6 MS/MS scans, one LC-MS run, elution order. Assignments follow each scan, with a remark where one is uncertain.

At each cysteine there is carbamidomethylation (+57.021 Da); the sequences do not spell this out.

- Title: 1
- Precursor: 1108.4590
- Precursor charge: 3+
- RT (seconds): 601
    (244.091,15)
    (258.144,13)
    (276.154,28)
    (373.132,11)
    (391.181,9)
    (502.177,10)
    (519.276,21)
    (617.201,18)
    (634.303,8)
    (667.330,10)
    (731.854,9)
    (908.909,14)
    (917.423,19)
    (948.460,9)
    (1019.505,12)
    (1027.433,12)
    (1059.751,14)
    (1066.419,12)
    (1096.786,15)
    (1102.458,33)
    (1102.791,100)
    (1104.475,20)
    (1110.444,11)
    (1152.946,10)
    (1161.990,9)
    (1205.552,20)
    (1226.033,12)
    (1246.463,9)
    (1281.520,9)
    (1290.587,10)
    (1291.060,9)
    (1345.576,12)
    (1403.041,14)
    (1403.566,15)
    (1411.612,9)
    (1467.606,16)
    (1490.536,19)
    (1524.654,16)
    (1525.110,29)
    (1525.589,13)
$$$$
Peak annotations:
244.091 → b2
258.144 → y2-H2O
276.154 → y2
373.132 → b3
391.181 → y3
502.177 → b4
519.276 → y4
617.201 → b5
634.303 → y5
667.330 → y12^2+
731.854 → y13^2+
908.909 → y16-NH3^2+
917.423 → y16^2+
948.460 → y8
1019.505 → y9
1027.433 → y26^3+
1102.458 → parent-H2O^3+
1102.791 → parent-NH3^3+
1152.946 → b19^2+
1205.552 → y11
1226.033 → y21^2+
1246.463 → b10
1345.576 → y23-NH3^2+
1403.041 → b24^2+
1411.612 → y24^2+
1467.606 → y25-NH3^2+
1490.536 → b12
Proposed sequence: NEEEDQKEDEEDQNEEKGEAGKEDKDEK
Match probability: 99%
Other contenders: -
Precursor error: -5.0 ppm
Stretches of unproven order: N1-E2, Q6-K7, E8-E10, E11-D12, Q13-E15, G18-E19, G21-E23, E27-K28

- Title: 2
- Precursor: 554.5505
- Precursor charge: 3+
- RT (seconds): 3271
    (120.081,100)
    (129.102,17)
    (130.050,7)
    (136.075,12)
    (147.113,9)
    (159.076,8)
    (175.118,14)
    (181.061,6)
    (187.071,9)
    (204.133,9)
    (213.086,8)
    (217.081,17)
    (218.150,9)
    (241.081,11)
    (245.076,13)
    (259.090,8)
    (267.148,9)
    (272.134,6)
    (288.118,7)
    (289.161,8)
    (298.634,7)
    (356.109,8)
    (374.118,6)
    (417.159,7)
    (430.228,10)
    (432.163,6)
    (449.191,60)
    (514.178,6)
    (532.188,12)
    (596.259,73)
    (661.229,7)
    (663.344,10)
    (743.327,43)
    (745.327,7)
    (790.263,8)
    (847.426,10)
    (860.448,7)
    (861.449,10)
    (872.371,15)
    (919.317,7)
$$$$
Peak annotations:
120.081 → immonium F
159.076 → b2
175.118 → y1
187.071 → internal GE
217.081 → internal ED-CO
241.081 → internal EE-H2O
245.076 → internal ED
259.090 → internal EE
272.134 → y2-NH3
288.118 → b3
289.161 → y2
298.634 → y4^2+
356.109 → internal EED-H2O
374.118 → internal EED
417.159 → b4
432.163 → y3-NH3
449.191 → y3
514.178 → b5-H2O
532.188 → b5
596.259 → y4
661.229 → b6
743.327 → y5
872.371 → y6
919.317 → b8
Proposed sequence: TGEEDEEEFFCNR
Match probability: 99%
Other contenders: -
Precursor error: -0.9 ppm
Stretches of unproven order: T1-G2

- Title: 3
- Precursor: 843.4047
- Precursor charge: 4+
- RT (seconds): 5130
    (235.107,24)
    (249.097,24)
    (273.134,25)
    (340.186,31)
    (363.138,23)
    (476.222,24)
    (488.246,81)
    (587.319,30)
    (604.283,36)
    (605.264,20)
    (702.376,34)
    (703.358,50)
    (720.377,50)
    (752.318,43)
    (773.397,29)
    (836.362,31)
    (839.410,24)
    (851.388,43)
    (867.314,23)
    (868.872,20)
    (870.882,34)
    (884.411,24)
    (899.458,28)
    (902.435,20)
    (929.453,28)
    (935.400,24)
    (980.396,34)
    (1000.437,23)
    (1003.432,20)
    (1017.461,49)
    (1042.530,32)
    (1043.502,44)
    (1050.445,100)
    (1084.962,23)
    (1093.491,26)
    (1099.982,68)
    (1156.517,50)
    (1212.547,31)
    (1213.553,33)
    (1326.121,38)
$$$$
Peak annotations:
249.097 → b2-NH3
340.186 → internal PEI
363.138 → b3-NH3
476.222 → b4-NH3
604.283 → b5-NH3
703.358 → b6-NH3
720.377 → b6
870.882 → y14^2+
884.411 → y22^3+
929.453 → b8-NH3
935.400 → y15^2+
1042.530 → b9-NH3
1050.445 → y17^2+
1099.982 → y18^2+
1156.517 → y19^2+
1326.121 → y22^2+
Proposed sequence: QHNIQVPEILVTEEPDRDLEAQCHDQEK
Match probability: 60%
Other contenders: -

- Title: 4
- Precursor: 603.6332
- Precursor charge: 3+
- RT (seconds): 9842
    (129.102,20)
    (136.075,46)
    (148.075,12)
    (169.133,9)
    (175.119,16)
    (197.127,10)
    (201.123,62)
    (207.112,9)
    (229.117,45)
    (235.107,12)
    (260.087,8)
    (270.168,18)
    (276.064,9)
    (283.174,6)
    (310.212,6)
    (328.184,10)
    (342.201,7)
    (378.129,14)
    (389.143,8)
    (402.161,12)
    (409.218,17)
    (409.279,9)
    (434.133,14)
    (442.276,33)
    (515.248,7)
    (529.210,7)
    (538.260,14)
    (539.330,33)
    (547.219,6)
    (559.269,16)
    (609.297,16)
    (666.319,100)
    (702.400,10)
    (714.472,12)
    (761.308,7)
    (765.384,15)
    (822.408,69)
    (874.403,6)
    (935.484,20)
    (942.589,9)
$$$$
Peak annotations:
136.075 → immonium Y
175.119 → y1
201.123 → a2
207.112 → internal YA-CO
229.117 → b2
235.107 → internal YA
276.064 → internal CD
328.184 → b3
342.201 → internal DLL
409.218 → y3
434.133 → internal SACD
538.260 → y4
609.297 → y5
666.319 → y6
761.308 → b7
765.384 → y7
822.408 → y8
874.403 → b8
935.484 → y9
Proposed sequence: DLVSACDLLGVGAEYAR
Match probability: 99%
Other contenders: -
Precursor error: +0.2 ppm
Stretches of unproven order: D1-L2, S4-D7, Y15-A16

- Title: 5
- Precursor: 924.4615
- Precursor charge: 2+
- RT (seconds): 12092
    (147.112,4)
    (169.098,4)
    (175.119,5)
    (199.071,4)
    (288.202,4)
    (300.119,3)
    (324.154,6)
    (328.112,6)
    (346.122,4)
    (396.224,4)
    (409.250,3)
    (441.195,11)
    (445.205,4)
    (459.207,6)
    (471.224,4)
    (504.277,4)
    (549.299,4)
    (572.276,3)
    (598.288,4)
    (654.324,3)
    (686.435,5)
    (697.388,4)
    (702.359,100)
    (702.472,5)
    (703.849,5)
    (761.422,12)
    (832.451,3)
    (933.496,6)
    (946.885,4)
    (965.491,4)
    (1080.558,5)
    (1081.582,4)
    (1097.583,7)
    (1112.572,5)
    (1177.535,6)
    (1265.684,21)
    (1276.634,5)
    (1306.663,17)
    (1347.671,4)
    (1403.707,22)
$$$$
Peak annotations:
175.119 → y1
288.202 → y2
324.154 → internal PPE
445.205 → b4
471.224 → internal PPEF
504.277 → y4
702.359 → y13^2+
761.422 → y7
832.451 → y8
933.496 → y9
1080.558 → y10
1306.663 → y12
1403.707 → y13
Proposed sequence: (pyro)-QGYLPPEFTAGLSSELR
Match probability: 99%
Other contenders: -
Precursor error: -0.9 ppm
Stretches of unproven order: Q1-L4, P6-E7, G11-S13, S14-E15

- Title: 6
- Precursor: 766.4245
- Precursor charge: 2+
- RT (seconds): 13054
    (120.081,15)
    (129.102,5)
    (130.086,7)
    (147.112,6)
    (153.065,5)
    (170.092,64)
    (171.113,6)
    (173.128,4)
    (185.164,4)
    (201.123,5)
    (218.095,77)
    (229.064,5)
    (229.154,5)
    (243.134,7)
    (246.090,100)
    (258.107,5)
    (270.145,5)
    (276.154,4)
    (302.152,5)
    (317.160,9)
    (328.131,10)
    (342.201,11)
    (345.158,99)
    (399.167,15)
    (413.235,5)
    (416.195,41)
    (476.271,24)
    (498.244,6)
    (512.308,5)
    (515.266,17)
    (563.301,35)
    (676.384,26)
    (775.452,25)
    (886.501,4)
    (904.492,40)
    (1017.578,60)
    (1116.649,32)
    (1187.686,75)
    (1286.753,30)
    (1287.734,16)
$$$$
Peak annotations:
129.102 → y1-H2O
130.086 → y1-NH3
147.112 → y1
171.113 → internal VA
173.128 → internal IS-CO
201.123 → internal IS
218.095 → a2
229.064 → b2-NH3
243.134 → internal LE
246.090 → b2
276.154 → y2
302.152 → internal MVA
317.160 → a3
328.131 → b3-NH3
342.201 → internal VLE
345.158 → b3
399.167 → b4-NH3
413.235 → internal AVLE
416.195 → b4
476.271 → y4
515.266 → b5
563.301 → y5
676.384 → y6
775.452 → y7
904.492 → y8
1017.578 → y9
1116.649 → y10
1187.686 → y11
1286.753 → y12
Proposed sequence: NMVAVLEVISSLEK
Match probability: 99%
Other contenders: -
Precursor error: +1.1 ppm
Stretches of unproven order: N1-M2, S11-L12

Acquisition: Source species: Homo sapiens. Recorded for this sample: strain: K562; treatment: none (nuclear proteome); extract: nuclear extract, FASP digest; method: label-free, SAX fractionation; fraction: SAX pH 3. Enzyme used for proteolysis: trypsin. Spectra were acquired by HCD fragmentation.